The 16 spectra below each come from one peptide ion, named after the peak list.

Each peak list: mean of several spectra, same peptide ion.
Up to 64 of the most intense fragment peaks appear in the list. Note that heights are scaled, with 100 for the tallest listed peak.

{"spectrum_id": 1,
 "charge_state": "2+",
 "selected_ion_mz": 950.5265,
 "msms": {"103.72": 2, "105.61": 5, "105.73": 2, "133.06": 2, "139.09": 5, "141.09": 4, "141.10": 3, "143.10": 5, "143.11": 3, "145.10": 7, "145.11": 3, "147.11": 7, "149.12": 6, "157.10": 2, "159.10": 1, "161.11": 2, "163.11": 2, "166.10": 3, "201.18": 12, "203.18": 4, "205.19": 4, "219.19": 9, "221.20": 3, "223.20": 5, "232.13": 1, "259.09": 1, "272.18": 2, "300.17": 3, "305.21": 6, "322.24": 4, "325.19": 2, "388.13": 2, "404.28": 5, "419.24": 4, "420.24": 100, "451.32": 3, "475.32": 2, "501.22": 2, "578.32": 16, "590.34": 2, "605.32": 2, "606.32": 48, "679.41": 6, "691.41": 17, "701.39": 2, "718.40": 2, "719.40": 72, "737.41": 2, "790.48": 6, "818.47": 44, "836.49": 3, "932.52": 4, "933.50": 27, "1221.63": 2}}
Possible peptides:
1. [iTRAQ8plex]-VAFDGVVNDPMK[iTRAQ8plex] (confidence 90%)
Peak labels: 305.21 whole tag, 404.28 b1+, 451.32 y1+, 475.32 b2+, 679.41 y3+, 719.40 b4-H2O+, 737.41 b4+, 1221.63 b9+

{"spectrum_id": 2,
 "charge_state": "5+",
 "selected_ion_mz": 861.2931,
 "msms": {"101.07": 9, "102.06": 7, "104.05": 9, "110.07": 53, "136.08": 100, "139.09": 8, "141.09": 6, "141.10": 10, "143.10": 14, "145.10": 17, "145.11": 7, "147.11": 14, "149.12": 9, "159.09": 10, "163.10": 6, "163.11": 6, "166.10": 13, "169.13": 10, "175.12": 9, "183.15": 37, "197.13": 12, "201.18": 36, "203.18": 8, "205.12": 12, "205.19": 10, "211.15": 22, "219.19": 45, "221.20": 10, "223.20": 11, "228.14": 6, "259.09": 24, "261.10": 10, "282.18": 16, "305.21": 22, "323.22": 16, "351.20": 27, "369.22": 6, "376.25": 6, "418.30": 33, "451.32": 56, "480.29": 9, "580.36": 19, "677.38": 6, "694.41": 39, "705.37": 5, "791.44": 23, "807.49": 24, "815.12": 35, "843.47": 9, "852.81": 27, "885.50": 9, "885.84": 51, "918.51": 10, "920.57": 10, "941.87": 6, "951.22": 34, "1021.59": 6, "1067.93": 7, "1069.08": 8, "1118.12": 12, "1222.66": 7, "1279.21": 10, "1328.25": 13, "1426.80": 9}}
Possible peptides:
1. [iTRAQ8plex]-LIEEEALK[iTRAQ8plex]ENTQEVHAIVPVPIASYLLNEK[iTRAQ8plex] (confidence 90%)
Peak labels: 101.07 imm Q, 102.06 imm E, 110.07 imm H, 136.08 imm Y, 169.13 VP-CO internal, 183.15 PI-CO internal, 197.13 VP internal, 211.15 PI internal, 228.14 LN internal, 259.09 EE internal, 282.18 PIA internal, 305.21 whole tag, 369.22 PIAS internal, 418.30 b1+, 451.32 y1+, 580.36 y2+, 677.38 y3-NH3+, 694.41 y3+, 791.44 b15+++, 807.49 y4+, 815.12 b16+++, 852.81 b17+++, 885.84 b18+++, 918.51 b5+, 920.57 y5+, 951.22 b20+++, 1118.12 b14++, 1328.25 b18++

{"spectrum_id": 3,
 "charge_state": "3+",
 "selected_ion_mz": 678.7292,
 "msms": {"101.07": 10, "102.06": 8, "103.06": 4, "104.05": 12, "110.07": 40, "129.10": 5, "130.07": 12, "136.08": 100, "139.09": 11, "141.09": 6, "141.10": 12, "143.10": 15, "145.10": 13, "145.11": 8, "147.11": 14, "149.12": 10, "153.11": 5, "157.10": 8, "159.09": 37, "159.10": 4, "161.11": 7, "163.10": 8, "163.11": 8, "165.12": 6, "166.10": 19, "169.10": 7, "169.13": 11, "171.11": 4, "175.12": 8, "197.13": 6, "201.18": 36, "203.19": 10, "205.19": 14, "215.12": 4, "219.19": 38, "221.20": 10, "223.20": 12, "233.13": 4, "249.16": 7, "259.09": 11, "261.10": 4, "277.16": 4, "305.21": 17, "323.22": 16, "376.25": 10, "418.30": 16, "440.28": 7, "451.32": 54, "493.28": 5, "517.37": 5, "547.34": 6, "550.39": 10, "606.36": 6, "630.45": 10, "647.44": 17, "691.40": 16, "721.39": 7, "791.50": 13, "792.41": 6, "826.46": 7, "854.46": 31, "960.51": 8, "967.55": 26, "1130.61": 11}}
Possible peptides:
1. [iTRAQ8plex]-LESGYLYLGSPVK[iTRAQ8plex] (confidence 99%)
Peak labels: 102.06 imm E, 136.08 imm Y, 305.21 whole tag, 418.30 b1+, 451.32 y1+, 547.34 b2+, 550.39 y2+, 647.44 y3+, 691.40 b4+, 791.50 y5+, 826.46 a5+, 854.46 b5+, 967.55 b6+, 1130.61 b7+

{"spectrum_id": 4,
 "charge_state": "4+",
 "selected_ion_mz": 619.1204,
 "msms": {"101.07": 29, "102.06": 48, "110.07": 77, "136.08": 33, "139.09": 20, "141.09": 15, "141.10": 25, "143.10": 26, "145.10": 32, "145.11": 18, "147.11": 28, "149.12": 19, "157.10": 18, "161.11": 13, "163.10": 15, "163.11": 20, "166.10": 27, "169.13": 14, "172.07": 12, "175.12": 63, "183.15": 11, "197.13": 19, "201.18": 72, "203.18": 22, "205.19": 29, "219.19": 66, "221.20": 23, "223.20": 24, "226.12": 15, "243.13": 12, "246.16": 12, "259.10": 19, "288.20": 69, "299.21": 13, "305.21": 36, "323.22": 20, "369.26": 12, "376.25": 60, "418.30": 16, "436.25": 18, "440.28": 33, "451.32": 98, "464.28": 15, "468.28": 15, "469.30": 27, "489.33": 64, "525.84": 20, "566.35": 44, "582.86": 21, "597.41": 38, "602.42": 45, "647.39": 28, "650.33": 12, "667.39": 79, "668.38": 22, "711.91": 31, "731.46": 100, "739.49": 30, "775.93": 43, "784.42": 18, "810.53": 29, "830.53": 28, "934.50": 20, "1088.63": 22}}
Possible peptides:
1. [iTRAQ8plex]-K[iTRAQ8plex]AEINEEQLAAAPVIIR (confidence 99%)
Peak labels: 101.07 imm Q, 102.06 imm E, 175.12 y1+, 288.20 y2+, 299.21 y5++, 305.21 whole tag, 369.26 b1++, 469.30 b3++, 525.84 b4++, 582.86 b5++, 597.41 y5+, 647.39 b6++, 711.91 b7++, 739.49 y7+, 775.93 b8++, 810.53 y8+

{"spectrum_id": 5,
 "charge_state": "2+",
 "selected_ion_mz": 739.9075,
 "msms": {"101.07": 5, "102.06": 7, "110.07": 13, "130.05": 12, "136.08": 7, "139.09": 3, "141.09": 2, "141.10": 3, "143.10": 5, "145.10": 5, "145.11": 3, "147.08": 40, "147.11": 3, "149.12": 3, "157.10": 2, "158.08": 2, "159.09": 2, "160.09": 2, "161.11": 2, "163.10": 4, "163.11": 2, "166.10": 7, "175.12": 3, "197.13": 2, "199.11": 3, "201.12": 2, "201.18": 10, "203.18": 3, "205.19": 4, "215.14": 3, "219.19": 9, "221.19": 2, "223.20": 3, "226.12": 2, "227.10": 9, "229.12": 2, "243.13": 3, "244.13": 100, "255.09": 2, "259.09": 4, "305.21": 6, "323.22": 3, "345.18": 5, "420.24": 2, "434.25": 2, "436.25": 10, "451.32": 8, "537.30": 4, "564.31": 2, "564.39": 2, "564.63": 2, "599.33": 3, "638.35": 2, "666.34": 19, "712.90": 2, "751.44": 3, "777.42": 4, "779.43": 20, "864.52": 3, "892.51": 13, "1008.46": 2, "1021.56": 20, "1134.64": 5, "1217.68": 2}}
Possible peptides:
1. [iTRAQ8plex]-MTELLELTPQ (confidence 99%)
Peak labels: 101.07 imm Q, 102.06 imm E, 130.05 y1-NH3+, 147.08 y1+, 197.13 LT-H2O internal, 199.11 TP internal, 215.14 LT internal, 226.12 y2-H2O+, 227.10 y2-NH3+, 243.13 EL internal, 244.13 y2+, 305.21 whole tag, 345.18 y3+, 436.25 b1+, 537.30 b2+, 638.35 a3+, 666.34 b3+, 751.44 a4+, 779.43 b4+, 864.52 a5+, 892.51 b5+, 1021.56 b6+, 1134.64 b7+, 1217.68 b8-H2O+

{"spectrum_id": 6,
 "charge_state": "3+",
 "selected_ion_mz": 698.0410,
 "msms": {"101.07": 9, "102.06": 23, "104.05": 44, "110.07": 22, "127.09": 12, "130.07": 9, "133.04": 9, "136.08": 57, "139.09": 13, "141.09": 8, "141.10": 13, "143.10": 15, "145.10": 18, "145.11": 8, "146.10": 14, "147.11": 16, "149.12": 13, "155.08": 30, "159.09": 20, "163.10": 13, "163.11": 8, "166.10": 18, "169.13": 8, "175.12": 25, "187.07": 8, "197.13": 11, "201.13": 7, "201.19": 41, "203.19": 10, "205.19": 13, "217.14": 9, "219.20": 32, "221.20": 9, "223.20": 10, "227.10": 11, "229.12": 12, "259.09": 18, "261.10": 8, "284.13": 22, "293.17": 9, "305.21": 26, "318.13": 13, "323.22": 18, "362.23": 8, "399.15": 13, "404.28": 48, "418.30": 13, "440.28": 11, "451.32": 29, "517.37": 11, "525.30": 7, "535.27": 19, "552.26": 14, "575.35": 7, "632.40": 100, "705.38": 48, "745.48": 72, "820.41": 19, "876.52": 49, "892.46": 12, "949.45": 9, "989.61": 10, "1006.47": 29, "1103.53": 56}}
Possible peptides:
1. [iTRAQ8plex]-VLDLMLPGEDGLSIC[Carbamidomethyl]R (confidence 99%)
Peak labels: 102.06 imm E, 104.05 imm M, 127.09 PG-CO internal, 133.04 imm C(cam), 155.08 PG internal, 175.12 y1+, 187.07 GE internal, 201.13 LS internal, 229.12 LD internal, 284.13 PGE internal, 305.21 whole tag, 318.13 y2-NH3+, 399.15 PGED internal, 404.28 b1+, 517.37 b2+, 535.27 y4+, 552.26 y10++, 632.40 b3+, 705.38 y6+, 745.48 b4+, 820.41 y7+, 876.52 b5+, 949.45 y8+, 989.61 b6+, 1006.47 y9+, 1103.53 y10+

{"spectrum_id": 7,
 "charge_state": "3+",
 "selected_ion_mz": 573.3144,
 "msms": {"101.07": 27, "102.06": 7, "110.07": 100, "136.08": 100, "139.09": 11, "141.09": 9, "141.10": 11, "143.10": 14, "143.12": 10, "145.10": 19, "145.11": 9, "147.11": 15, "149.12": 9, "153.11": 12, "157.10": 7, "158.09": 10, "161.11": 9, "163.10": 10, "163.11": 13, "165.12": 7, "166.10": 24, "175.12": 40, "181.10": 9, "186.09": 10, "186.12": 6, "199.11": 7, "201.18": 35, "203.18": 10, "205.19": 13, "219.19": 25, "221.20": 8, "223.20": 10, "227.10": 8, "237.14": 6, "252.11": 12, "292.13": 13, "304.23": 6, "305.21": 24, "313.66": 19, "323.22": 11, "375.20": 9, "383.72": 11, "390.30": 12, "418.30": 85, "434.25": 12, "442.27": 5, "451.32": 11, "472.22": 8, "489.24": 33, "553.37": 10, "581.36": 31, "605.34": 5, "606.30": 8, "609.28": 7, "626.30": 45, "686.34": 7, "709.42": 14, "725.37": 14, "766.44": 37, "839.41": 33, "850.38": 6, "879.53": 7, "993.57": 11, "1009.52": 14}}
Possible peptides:
1. [iTRAQ8plex]-LYQGINVHNAER (confidence 99%)
Peak labels: 101.07 imm Q, 102.06 imm E, 110.07 imm H, 136.08 imm Y, 158.09 y1-NH3+, 175.12 y1+, 186.09 QG internal, 237.14 VH internal, 252.11 HN internal, 292.13 YQ internal, 305.21 whole tag, 313.66 y5++, 375.20 y3+, 390.30 a1+, 418.30 b1+, 472.22 y4-NH3+, 489.24 y4+, 553.37 a2+, 581.36 b2+, 609.28 y5-NH3+, 626.30 y5+, 709.42 b3+, 725.37 y6+, 766.44 b4+, 839.41 y7+, 879.53 b5+, 993.57 b6+, 1009.52 y9+

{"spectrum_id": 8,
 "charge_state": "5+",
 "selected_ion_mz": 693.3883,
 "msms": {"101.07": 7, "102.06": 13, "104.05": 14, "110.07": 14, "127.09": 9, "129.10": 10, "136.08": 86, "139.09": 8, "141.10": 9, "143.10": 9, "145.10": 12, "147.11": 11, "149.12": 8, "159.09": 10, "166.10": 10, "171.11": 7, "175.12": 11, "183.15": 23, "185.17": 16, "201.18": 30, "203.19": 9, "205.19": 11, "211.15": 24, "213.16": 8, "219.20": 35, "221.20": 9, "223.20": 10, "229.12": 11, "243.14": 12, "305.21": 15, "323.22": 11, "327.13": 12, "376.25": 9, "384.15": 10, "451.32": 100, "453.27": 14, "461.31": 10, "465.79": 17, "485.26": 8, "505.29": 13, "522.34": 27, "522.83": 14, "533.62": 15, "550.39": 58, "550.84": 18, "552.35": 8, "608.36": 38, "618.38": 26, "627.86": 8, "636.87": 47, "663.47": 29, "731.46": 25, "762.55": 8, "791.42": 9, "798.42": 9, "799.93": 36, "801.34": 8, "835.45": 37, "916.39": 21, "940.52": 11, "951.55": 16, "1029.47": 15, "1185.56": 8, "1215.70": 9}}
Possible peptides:
1. [iTRAQ8plex]-RPTTLGLGDGPNDAPLLEVMDYAVIVK[iTRAQ8plex] (confidence 99%)
Peak labels: 102.06 imm E, 104.05 imm M, 136.08 imm Y, 171.11 LG internal, 183.15 PL-CO internal, 185.17 VI-CO internal, 211.15 PL internal, 213.16 VI internal, 229.12 EV internal, 243.14 LE internal, 305.21 whole tag, 327.13 PND internal, 384.15 DGPN internal, 451.32 y1+, 453.27 PLLE internal, 461.31 b1+, 465.79 b6++, 522.34 b7++, 522.83 b7++ M+1, 550.39 y2+, 550.84 b8++, 552.35 PLLEV internal, 608.36 b9++, 627.86 b10-H2O++, 636.87 b10++, 663.47 y3+, 762.55 y4+, 791.42 b13-NH3++, 799.93 b13++, 835.45 b14++, 940.52 b16++, 1215.70 b9+

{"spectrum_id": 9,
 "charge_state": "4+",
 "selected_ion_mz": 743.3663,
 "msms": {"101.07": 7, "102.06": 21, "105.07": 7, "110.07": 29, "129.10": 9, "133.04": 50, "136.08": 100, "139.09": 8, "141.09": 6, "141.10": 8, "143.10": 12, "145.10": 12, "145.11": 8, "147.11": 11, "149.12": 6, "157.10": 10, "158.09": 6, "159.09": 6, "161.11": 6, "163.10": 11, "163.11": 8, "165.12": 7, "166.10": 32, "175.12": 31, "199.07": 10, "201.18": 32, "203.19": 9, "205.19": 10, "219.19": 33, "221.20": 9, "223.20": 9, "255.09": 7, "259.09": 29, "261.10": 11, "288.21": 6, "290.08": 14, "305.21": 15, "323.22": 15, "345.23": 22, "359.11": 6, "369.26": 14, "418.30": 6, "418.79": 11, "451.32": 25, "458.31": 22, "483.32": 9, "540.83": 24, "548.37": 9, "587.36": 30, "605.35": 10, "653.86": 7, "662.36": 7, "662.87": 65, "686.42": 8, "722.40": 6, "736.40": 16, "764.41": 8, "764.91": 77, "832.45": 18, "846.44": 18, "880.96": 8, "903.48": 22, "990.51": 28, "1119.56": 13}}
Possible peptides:
1. [iTRAQ8plex]-K[iTRAQ8plex]VEDEDFGYC[Carbamidomethyl]ESC[Carbamidomethyl]GVEIGIR (confidence 99%)
Peak labels: 102.06 imm E, 129.10 GV-CO internal, 133.04 imm C(cam), 136.08 imm Y, 157.10 GV internal, 158.09 y1-NH3+, 175.12 y1+, 288.21 y2+, 290.08 C[Carbamidomethyl]E internal, 305.21 whole tag, 345.23 y3+, 369.26 b1++, 418.79 b2++, 458.31 y4+, 483.32 b3++, 540.83 b4++, 587.36 y5+, 605.35 b5++, 653.86 b6-H2O++, 662.87 b6++, 686.42 y6+, 736.40 b7++, 764.91 b8++, 846.44 b9++, 903.48 y8+, 990.51 y9+, 1119.56 y10+

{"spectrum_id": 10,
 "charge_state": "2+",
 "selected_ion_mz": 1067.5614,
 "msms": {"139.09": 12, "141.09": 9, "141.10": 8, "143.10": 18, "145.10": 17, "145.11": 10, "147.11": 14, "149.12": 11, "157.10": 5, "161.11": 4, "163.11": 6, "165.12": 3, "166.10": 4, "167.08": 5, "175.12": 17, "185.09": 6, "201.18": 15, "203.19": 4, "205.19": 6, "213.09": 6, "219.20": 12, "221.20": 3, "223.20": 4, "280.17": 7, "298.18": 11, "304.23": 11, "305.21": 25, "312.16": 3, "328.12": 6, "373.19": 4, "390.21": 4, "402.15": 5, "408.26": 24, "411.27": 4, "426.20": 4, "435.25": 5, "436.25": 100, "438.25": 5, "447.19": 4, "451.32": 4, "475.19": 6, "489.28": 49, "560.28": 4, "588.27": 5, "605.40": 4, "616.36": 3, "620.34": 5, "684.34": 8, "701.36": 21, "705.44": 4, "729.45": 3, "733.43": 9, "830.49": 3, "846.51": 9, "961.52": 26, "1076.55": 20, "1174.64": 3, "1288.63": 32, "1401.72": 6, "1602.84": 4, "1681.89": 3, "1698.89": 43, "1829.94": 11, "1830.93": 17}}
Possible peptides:
1. [iTRAQ8plex]-MPSLLPDDFIPDVNTR (confidence 99%)
Peak labels: 157.10 PS-CO internal, 167.08 PS-H2O internal, 175.12 y1+, 185.09 PS internal, 213.09 PD internal, 280.17 PSL-H2O internal, 298.18 PSL internal, 305.21 whole tag, 312.16 PDV internal, 328.12 PDD internal, 373.19 y3-NH3+, 390.21 y3+, 408.26 a1+, 411.27 PSLL internal, 426.20 PDVN internal, 436.25 b1+, 475.19 PDDF internal, 489.28 y4+, 588.27 PDDFI internal, 620.34 b3+, 684.34 y6-NH3+, 701.36 y6+, 705.44 a4+, 733.43 b4+, 846.51 b5+, 961.52 y8+, 1076.55 y9+, 1288.63 y11+, 1401.72 y12+, 1698.89 y15+

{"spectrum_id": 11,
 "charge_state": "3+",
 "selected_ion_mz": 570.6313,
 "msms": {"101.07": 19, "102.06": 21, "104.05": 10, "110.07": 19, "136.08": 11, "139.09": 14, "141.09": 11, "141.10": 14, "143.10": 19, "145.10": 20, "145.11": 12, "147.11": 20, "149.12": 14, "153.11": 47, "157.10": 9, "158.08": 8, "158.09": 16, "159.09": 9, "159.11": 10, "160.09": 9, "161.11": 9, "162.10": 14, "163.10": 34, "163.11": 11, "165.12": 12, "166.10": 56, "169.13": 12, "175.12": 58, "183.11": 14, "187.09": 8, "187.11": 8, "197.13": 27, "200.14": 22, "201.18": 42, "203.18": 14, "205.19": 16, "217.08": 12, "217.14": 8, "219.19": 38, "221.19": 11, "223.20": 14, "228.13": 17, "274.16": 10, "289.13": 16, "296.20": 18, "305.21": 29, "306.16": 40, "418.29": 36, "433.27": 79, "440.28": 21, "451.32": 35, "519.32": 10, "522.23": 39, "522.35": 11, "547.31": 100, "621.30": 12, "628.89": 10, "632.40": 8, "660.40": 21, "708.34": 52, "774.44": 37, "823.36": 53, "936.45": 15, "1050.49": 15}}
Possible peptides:
1. [iTRAQ8plex]-QNLNIDSVSEMR (confidence 99%)
Peak labels: 101.07 imm Q, 102.06 imm E, 104.05 imm M, 158.09 y1-NH3+, 159.11 SV-CO internal, 175.12 y1+, 187.11 SV internal, 200.14 NL-CO internal, 217.08 SE internal, 228.13 NL internal, 289.13 y2-NH3+, 305.21 whole tag, 306.16 y2+, 433.27 b1+, 519.32 a2+, 522.23 y4+, 547.31 b2+, 621.30 y5+, 632.40 a3+, 660.40 b3+, 708.34 y6+, 774.44 b4+, 823.36 y7+, 936.45 y8+, 1050.49 y9+

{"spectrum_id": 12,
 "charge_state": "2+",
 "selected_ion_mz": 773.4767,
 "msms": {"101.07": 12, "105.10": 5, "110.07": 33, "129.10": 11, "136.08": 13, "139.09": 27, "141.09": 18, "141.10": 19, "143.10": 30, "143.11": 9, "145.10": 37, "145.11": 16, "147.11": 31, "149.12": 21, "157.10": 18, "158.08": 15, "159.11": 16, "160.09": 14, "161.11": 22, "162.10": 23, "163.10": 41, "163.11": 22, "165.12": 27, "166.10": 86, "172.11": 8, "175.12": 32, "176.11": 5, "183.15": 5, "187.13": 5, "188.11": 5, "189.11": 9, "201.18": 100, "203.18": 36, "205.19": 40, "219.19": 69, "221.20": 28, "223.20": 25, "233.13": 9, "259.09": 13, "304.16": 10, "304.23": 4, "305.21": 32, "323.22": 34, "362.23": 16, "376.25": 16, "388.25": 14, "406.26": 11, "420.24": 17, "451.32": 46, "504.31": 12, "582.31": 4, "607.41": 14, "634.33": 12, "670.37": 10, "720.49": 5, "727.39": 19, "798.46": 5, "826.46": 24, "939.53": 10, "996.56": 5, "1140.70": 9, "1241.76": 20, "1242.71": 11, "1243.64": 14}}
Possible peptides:
1. [iTRAQ8plex]-TTYGVIGVK[iTRAQ8plex] (confidence 90%)
Peak labels: 136.08 imm Y, 305.21 whole tag, 406.26 b1+, 451.32 y1+, 607.41 y3+, 670.37 b3+, 720.49 y4+, 727.39 b4+, 798.46 a5+, 826.46 b5+, 996.56 b7+, 1140.70 y8+

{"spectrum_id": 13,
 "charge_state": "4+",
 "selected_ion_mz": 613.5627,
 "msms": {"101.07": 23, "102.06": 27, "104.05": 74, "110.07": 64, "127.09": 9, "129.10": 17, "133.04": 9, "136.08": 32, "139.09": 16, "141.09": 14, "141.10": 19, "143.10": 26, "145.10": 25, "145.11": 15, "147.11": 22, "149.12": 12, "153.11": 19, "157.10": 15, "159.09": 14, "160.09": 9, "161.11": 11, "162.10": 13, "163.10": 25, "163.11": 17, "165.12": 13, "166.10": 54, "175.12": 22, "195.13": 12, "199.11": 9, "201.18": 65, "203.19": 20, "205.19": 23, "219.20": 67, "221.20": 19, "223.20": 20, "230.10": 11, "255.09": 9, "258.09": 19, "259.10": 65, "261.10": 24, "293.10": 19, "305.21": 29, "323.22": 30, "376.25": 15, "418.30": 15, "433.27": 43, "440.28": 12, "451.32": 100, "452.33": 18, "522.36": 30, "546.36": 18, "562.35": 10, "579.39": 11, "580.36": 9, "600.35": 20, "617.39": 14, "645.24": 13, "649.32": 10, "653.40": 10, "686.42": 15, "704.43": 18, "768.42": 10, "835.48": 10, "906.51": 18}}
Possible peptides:
1. [iTRAQ8plex]-QLASMAFTPC[Carbamidomethyl]GSQDMAK[iTRAQ8plex] (confidence 99%)
Peak labels: 101.07 imm Q, 104.05 imm M, 133.04 imm C(cam), 305.21 whole tag, 433.27 b1+, 451.32 y1+, 452.33 y1+ M+1, 522.36 y2+, 546.36 b2+, 617.39 b3+, 645.24 PC[Carbamidomethyl]GSQD internal, 649.32 y9++, 653.40 y3+, 686.42 b4-H2O+, 704.43 b4+, 768.42 y4+, 835.48 b5+, 906.51 b6+

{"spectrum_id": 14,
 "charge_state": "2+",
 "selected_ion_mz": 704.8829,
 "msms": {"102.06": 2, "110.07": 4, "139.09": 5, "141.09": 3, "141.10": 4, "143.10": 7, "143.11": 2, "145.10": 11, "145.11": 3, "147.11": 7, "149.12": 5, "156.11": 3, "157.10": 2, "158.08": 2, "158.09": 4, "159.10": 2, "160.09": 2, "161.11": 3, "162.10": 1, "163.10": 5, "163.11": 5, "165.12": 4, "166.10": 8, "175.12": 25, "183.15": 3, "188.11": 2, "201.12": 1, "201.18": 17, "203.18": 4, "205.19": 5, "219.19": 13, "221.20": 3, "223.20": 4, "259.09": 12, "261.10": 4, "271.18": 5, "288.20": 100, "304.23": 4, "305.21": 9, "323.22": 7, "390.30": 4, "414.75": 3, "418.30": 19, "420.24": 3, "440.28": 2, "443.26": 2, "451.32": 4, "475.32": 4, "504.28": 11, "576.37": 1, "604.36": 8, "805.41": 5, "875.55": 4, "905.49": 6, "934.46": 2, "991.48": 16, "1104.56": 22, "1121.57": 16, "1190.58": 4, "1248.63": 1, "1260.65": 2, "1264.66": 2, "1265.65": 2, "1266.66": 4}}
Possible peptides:
1. [iTRAQ8plex]-LGEVSDTDIR (confidence 99%)
Peak labels: 102.06 imm E, 158.09 y1-NH3+, 175.12 y1+, 271.18 y2-NH3+, 288.20 y2+, 305.21 whole tag, 390.30 a1+, 418.30 b1+, 475.32 b2+, 504.28 y4+, 576.37 a3+, 604.36 b3+, 805.41 y7+, 905.49 b6+, 934.46 y8+, 991.48 y9+, 1121.57 b8+

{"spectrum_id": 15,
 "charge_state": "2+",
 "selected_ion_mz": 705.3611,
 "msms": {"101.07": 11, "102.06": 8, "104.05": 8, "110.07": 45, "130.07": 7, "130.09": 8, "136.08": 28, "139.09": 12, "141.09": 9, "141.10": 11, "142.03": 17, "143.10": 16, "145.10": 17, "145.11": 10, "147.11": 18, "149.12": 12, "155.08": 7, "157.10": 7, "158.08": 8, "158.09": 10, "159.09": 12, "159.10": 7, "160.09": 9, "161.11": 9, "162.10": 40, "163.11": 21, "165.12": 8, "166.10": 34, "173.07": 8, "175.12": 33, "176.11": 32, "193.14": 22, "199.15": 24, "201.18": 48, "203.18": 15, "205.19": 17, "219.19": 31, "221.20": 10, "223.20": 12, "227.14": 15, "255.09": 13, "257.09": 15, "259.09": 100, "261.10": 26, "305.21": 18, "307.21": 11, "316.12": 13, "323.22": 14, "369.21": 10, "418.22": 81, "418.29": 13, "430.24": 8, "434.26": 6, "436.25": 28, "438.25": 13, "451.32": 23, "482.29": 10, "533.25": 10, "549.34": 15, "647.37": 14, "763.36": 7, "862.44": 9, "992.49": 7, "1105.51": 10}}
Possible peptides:
1. [iTRAQ8plex]-LNDMVN[Deamidated]WGR (confidence 99%)
Peak labels: 104.05 imm M, 158.09 y1-NH3+, 159.09 imm W, 175.12 y1+, 305.21 whole tag, 418.22 y3+, 418.29 b1+, 533.25 y4+, 647.37 b3+, 763.36 y6+

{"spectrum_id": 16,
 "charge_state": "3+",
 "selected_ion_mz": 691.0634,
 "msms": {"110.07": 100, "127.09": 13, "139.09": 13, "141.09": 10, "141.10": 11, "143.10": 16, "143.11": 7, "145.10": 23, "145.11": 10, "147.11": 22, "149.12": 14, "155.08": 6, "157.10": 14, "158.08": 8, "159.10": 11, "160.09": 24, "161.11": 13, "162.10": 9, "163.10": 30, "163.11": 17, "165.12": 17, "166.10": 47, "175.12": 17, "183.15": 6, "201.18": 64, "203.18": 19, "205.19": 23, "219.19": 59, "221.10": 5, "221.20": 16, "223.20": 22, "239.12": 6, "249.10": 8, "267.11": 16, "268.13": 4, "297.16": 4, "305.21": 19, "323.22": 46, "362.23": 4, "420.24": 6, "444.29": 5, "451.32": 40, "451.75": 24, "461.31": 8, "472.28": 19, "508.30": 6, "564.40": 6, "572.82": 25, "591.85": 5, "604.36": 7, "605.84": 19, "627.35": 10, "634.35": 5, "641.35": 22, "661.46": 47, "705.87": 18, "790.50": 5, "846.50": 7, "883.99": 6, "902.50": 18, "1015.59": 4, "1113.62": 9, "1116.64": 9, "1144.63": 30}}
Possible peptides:
1. [iTRAQ8plex]-RPTQDLEHEPIK[iTRAQ8plex] (confidence 99%)
Peak labels: 110.07 imm H, 305.21 whole tag, 451.32 y1+, 451.75 b5++, 461.31 b1+, 508.30 b6++, 572.82 b7++, 641.35 b8++, 661.46 y3+, 705.87 b9++, 790.50 y4+, 902.50 b5+, 1015.59 b6+, 1116.64 a7+, 1144.63 b7+

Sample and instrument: The sample was obtained from Escherichia coli. Spectra were acquired by HCD fragmentation.